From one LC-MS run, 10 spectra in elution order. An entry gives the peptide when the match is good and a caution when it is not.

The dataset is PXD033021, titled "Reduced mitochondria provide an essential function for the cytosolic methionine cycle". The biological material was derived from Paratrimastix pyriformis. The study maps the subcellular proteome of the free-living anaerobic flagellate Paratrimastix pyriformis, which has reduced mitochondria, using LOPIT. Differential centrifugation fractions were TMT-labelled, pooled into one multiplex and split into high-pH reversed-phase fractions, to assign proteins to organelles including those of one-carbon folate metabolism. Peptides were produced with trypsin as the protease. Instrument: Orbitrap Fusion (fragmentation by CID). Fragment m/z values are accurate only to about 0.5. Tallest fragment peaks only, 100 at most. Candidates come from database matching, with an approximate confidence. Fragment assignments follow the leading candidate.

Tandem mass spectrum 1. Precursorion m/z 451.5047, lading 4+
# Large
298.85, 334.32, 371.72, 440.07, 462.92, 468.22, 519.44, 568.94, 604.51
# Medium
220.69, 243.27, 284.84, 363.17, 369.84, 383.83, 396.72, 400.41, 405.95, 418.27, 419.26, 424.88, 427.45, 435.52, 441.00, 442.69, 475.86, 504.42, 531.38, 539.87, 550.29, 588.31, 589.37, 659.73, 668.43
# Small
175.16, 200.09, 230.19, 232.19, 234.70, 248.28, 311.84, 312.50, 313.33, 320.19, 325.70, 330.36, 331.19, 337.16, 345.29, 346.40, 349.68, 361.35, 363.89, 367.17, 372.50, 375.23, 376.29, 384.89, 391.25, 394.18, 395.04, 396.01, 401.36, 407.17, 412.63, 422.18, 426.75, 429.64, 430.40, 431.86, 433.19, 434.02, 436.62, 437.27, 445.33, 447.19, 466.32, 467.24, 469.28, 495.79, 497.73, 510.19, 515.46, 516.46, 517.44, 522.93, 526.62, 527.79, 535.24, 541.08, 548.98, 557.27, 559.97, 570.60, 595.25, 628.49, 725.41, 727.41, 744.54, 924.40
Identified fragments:
  175.16 y1
  232.19 y2
  418.27 y3
  531.38 y4
  588.31 y5
  725.41 y6
  363.17 y6^2
  427.45 y8^2
  924.40 y9
  462.92 y9^2
  519.44 y10^2
  568.94 y11^2
  604.51 y12^2
  668.43 y13^2
  331.19 b1
  468.22 b2
  298.85 b3^2
  334.32 b4^2
  383.83 b5^2
  475.86 b7^2
  504.42 b8^2
  539.87 b9^2
  405.95 b10^3
  424.88 b11^3
  469.28 b2 isotope
  589.37 y5 isotope
First choice: (tmt)-THQAVLAGAHGIWGR (confidence 0.99)
Calculated mass: 1801.9903 Da | Matched intensity: 61% | Cleavages seen: 14 of 14 | Precursor neutral mass: 1801.990 Da

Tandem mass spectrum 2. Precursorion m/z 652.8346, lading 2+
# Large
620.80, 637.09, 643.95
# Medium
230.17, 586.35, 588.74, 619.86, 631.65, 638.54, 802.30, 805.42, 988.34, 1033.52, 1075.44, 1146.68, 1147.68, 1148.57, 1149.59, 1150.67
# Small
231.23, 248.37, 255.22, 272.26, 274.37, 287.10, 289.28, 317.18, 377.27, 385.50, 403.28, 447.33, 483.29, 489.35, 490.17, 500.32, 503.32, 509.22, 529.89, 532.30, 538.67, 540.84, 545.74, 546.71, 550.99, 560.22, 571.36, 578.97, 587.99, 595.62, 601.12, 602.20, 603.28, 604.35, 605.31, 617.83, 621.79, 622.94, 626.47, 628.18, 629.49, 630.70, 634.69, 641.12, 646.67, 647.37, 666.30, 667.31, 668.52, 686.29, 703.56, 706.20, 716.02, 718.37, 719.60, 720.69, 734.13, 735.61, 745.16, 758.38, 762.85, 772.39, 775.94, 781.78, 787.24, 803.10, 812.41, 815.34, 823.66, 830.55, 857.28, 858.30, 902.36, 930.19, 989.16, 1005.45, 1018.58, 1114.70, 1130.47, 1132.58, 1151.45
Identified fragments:
  272.26 y2
  403.28 y3
  500.32 y4
  571.36 y5
  802.30 y8
  988.34 y9
  317.18 b1
  503.32 b2
  560.22 b3
  647.37 b4
  734.13 b5
  805.42 b6
  902.36 b7
  1033.52 b8
  1130.47 b9
  289.28 a1
  532.30 a3
  643.95 prec-H2O^2
  803.10 y8 isotope
  989.16 y9 isotope
First choice: (tmt)-SWGSSAPMPR (confidence 0.99)
Calculated mass: 1303.6546 Da | Matched intensity: 26% | Cleavages seen: 9 of 9 | Precursor neutral mass: 1303.655 Da

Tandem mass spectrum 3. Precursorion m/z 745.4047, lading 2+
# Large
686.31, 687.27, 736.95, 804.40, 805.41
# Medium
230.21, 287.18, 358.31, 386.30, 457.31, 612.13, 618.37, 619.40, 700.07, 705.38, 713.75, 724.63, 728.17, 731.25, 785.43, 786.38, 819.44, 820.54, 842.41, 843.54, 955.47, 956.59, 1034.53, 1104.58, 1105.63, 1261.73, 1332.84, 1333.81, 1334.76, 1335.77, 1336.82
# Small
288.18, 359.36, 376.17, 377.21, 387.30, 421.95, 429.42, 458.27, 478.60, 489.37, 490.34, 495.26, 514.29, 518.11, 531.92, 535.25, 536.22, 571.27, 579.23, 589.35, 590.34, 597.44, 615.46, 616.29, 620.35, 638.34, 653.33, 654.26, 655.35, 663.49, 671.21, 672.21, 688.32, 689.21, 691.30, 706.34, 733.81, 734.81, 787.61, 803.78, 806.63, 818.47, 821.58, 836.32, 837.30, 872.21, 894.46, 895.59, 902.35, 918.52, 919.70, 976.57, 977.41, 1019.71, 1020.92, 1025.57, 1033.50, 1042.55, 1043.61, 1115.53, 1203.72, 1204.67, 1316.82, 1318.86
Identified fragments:
  288.18 y2
  535.25 y4
  705.38 y6
  804.40 y7
  976.57 y9
  1033.50 y10
  1104.58 y11
  1203.72 y12
  287.18 b1
  386.30 b2
  457.31 b3
  514.29 b4
  571.27 b5
  686.31 b6
  785.43 b7
  842.41 b8
  955.47 b9
  1042.55 b10
  902.35 y8-NH3
  358.31 a2
  387.30 b2 isotope
  1204.67 y12 isotope
First choice: (tmt)-GVAGGDVGLSC(cam)LR (confidence 0.99)
Calculated mass: 1488.7922 Da | Matched intensity: 29% | Cleavages seen: 11 of 12 | Precursor neutral mass: 1488.795 Da

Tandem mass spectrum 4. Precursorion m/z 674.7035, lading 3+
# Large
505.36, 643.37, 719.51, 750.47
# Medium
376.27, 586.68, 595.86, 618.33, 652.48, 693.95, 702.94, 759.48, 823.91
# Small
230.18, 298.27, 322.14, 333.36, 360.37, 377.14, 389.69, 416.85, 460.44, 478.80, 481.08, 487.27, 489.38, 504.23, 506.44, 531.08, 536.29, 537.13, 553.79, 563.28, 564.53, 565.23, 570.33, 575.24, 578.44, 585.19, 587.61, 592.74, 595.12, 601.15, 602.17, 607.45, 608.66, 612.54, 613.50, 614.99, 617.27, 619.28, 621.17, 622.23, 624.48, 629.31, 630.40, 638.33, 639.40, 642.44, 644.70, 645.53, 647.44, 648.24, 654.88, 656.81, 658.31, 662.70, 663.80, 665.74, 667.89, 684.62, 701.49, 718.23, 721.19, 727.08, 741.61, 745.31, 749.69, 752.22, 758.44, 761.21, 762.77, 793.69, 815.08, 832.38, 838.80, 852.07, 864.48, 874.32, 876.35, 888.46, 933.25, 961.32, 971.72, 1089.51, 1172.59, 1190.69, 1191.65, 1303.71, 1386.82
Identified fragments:
  376.27 y1
  505.36 y2
  618.33 y3
  719.51 y4
  360.37 y4^2
  416.85 y5^2
  874.32 b6
  1089.51 b8
  1190.69 b9
  595.86 b9^2
  1303.71 b10
  652.48 b10^2
  702.94 b11^2
  759.48 b12^2
  823.91 b13^2
  701.49 y4-H2O
  629.31 b4-H2O
  630.40 b4-NH3
  536.29 b8-H2O^2
  1172.59 b9-H2O
  586.68 b9-H2O^2
  643.37 b10-H2O^2
  693.95 b11-H2O^2
  750.47 b12-H2O^2
  377.14 y1 isotope
  506.44 y2 isotope
  619.28 y3 isotope
  1191.65 b9 isotope
First choice: (tmt)-MN(deam)GNNLSQTITIEK(tmt) (confidence 0.80); or (tmt)-MNGN(deam)NLSQTITIEK(tmt) (confidence 0.10)
Localization is not certain.
Precursor neutral mass: 2021.089 Da

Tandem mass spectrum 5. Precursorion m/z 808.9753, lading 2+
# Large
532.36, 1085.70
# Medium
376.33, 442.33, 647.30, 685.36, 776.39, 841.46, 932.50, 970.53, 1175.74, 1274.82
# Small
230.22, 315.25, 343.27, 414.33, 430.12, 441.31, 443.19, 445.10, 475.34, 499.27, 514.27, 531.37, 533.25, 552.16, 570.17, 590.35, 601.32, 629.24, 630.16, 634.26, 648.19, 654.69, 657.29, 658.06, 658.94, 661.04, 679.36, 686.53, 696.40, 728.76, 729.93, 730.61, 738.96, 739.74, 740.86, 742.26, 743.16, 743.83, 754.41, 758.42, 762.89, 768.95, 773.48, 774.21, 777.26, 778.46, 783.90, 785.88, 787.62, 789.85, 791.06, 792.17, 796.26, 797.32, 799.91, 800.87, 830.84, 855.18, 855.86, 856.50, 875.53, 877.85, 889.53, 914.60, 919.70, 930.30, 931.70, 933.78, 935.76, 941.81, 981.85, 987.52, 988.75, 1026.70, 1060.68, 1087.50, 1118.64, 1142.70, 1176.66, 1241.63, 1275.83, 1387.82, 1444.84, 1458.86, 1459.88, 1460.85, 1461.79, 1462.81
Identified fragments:
  376.33 y1
  532.36 y3
  647.30 y4
  776.39 y5
  875.53 y6
  932.50 y7
  1118.64 y8
  1175.74 y9
  1274.82 y10
  343.27 b1
  442.33 b2
  499.27 b3
  685.36 b4
  841.46 b6
  970.53 b7
  1085.70 b8
  1241.63 b10
  758.42 y5-H2O
  315.25 a1
  799.91 prec-H2O^2
  443.19 b2 isotope
  533.25 y3 isotope
  648.19 y4 isotope
  686.53 b4 isotope
  777.26 y5 isotope
  1176.66 y9 isotope
  1275.83 y10 isotope
First choice: (tmt)-IVGWGVEN(deam)GVK(tmt) (confidence 0.99)
Calculated mass: 1615.9339 Da | Matched intensity: 69% | Cleavages seen: 9 of 10 | Precursor neutral mass: 1615.936 Da

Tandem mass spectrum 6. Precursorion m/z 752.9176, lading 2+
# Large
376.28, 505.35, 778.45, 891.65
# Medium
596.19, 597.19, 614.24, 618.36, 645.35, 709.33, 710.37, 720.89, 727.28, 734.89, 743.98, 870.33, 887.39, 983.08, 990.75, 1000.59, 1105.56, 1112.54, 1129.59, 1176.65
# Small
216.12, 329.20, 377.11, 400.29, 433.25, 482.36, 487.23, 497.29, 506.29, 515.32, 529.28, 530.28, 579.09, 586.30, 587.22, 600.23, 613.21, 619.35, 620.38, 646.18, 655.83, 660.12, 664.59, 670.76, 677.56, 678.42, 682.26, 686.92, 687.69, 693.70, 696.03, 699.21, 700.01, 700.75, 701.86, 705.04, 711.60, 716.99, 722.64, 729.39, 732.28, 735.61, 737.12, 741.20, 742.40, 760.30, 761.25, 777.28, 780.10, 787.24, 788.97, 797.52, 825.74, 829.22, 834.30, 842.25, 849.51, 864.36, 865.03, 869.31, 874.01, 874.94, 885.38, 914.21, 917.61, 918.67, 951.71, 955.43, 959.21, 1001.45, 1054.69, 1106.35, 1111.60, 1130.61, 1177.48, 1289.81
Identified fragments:
  376.28 y1
  505.35 y2
  618.36 y3
  778.45 y4
  891.65 y5
  990.75 y6
  1105.56 y7
  1176.65 y8
  1289.81 y9
  645.35 y9^2
  216.12 b2
  329.20 b3
  400.29 b4
  515.32 b5
  614.24 b6
  727.28 b7
  887.39 b8
  1000.59 b9
  1129.59 b10
  497.29 b5-H2O
  709.33 b7-H2O
  710.37 b7-NH3
  870.33 b8-NH3
  1111.60 b10-H2O
  1112.54 b10-NH3
  586.30 a6
  743.98 prec-H2O^2
  377.11 y1 isotope
  506.29 y2 isotope
  619.35 y3 isotope
  1001.45 b9 isotope
  1130.61 b10 isotope
  1177.48 y8 isotope
First choice: NTLADVLC(cam)LEK(tmt) (confidence 0.99)
Calculated mass: 1503.8170 Da | Matched intensity: 67% | Cleavages seen: 9 of 10 | Precursor neutral mass: 1503.821 Da

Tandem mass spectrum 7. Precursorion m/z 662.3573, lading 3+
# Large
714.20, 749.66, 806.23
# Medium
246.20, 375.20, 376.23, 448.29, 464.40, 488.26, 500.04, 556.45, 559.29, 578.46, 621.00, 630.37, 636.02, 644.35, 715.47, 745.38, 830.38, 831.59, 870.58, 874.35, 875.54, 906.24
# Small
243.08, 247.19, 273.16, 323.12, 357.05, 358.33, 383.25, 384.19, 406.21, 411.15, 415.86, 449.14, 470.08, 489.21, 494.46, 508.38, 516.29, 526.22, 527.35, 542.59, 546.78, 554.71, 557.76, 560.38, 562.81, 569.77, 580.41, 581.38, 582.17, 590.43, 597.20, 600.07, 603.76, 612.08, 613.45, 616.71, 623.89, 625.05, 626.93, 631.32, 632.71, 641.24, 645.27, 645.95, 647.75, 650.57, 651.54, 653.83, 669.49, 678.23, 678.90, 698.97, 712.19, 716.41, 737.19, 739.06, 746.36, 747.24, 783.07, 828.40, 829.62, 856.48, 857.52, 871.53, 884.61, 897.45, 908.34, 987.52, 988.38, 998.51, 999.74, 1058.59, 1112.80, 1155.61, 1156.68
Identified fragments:
  246.20 y2
  375.20 y3
  488.26 y4
  559.29 y5
  630.37 y6
  745.38 y7
  874.35 y8
  987.52 y9
  1058.59 y10
  1155.61 y11
  578.46 y11^2
  636.02 y12^2
  448.29 b2
  644.35 b4
  715.47 b5
  830.38 b6
  464.40 b7^2
  998.51 b8
  500.04 b8^2
  556.45 b9^2
  621.00 b10^2
  714.20 b12^2
  749.66 b13^2
  806.23 b14^2
  870.58 b15^2
  906.24 b16^2
  449.14 b2 isotope
  489.21 y4 isotope
  560.38 y5 isotope
  631.32 y6 isotope
  645.27 b4 isotope
  716.41 b5 isotope
  746.36 y7 isotope
  875.54 y8 isotope
  988.38 y9 isotope
First choice: (tmt)-AFPVADPALEDAALEAR (confidence 0.99)
Calculated mass: 1984.0468 Da | Matched intensity: 77% | Cleavages seen: 14 of 16 | Precursor neutral mass: 1984.050 Da

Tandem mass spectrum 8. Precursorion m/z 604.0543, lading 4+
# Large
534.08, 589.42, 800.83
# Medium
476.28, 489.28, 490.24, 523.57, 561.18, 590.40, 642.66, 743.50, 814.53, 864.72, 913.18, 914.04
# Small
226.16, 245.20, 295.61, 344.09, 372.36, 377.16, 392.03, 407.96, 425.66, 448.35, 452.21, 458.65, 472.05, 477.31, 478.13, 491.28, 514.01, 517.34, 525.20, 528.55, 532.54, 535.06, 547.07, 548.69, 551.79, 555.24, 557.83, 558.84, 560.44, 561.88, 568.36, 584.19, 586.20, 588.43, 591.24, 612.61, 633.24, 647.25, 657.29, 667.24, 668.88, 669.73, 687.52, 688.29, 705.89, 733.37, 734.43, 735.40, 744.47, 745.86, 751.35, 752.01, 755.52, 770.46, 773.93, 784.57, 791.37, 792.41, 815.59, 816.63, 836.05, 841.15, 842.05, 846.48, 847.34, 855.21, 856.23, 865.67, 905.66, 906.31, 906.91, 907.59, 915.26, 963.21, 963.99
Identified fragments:
  489.28 y4
  733.37 y6
  752.01 y12^2
  800.83 y13^2
  836.05 y14^2
  864.72 y15^2
  913.18 y16^2
  476.28 b2
  589.42 b3
  743.50 b5
  814.53 b6
  784.57 b12^2
  841.15 b13^2
  906.91 b14^2
  963.21 b15^2
  477.31 b2 isotope
  490.24 y4 isotope
  590.40 b3 isotope
  734.43 y6 isotope
  744.47 b5 isotope
  815.59 b6 isotope
First choice: (tmt)-FVLPGAPEFVNEIMIPC(cam)GR plus a calcium ion in place of two protons (+37.947 Da), site not determined (confidence 0.90)
Precursor neutral mass: 2412.188 Da

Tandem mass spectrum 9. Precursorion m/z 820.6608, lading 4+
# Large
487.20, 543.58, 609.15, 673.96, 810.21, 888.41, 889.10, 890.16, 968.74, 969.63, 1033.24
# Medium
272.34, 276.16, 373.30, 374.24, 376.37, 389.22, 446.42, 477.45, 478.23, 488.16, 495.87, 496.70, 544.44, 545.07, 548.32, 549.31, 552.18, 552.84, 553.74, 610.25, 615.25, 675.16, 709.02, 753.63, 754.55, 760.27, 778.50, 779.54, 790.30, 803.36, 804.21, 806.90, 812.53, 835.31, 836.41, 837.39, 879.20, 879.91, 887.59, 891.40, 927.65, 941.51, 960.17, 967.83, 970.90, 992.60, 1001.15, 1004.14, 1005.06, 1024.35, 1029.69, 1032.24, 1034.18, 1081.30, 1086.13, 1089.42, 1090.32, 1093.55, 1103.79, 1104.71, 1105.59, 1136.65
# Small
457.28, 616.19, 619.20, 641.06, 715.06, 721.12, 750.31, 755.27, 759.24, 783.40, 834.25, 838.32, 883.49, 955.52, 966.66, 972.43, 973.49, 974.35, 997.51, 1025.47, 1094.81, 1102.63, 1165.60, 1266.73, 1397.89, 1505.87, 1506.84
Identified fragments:
  615.25 y5
  835.31 y7
  1033.24 y9
  1090.32 y10
  887.59 y16^2
  1032.24 y18^2
  889.10 b6
  1094.81 b17^2
  790.30 y14^2 or b5
  890.16 b6 isotope
  1034.18 y9 isotope
First choice: (tmt)-EAC(cam)EAVTILEC(cam)PPMVVC(cam)GVVGYIETPR picked at isotope +1 (confidence 0.99)
Calculated mass: 3277.6058 Da | Matched intensity: 18% | Cleavages seen: 7 of 26 | Precursor neutral mass: 3278.614 Da (M+1 peak)

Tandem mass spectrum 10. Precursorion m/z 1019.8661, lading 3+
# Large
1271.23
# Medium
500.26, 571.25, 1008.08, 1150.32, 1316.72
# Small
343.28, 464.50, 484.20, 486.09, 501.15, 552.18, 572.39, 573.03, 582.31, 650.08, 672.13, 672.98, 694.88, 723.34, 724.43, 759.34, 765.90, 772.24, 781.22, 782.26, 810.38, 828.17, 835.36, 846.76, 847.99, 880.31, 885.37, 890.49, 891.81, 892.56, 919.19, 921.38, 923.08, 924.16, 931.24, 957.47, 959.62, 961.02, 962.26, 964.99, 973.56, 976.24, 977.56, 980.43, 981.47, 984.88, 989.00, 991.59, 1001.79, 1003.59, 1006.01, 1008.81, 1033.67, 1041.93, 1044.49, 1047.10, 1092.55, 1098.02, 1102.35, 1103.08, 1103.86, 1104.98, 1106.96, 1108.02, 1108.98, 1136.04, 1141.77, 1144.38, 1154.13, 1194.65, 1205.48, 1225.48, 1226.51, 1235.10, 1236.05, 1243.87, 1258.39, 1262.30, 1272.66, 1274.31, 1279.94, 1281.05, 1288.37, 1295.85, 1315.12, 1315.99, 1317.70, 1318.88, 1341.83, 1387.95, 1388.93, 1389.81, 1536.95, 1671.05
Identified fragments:
  500.26 y4
  571.25 y5
  759.34 y7
  977.56 y9
  1316.72 b10
  1387.95 b11
  1106.96 b19^2
  1150.32 b20^2
  1279.94 b23^2
  501.15 y4 isotope
  572.39 y5 isotope
  1317.70 b10 isotope
  1388.93 b11 isotope
First choice: (tmt)-ELAGC(cam)DNLTIAPALLDALMSSTAPVER (confidence 0.99)
Calculated mass: 3056.5725 Da | Matched intensity: 31% | Cleavages seen: 7 of 26 | Precursor neutral mass: 3056.576 Da